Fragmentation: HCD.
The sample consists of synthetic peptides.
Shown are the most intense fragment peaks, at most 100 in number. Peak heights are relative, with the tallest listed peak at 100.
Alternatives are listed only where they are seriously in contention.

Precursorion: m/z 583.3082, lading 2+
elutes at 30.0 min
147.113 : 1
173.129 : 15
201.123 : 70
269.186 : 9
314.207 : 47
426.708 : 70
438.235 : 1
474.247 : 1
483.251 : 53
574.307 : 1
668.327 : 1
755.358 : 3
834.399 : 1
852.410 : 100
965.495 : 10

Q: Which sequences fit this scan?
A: SLLPSTEYQK (99%)

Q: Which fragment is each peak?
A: 852.410 (y7); 426.708 (y7++); 201.123 (b2); 483.251 (y8++); 314.207 (b3); 173.129 (a2); 965.495 (y8); 755.358 (y6); 147.113 (y1); 574.307 (precursor-H2O++); 474.247 (y8-H2O++); 438.235 (y3); 668.327 (y5); 834.399 (y7-H2O)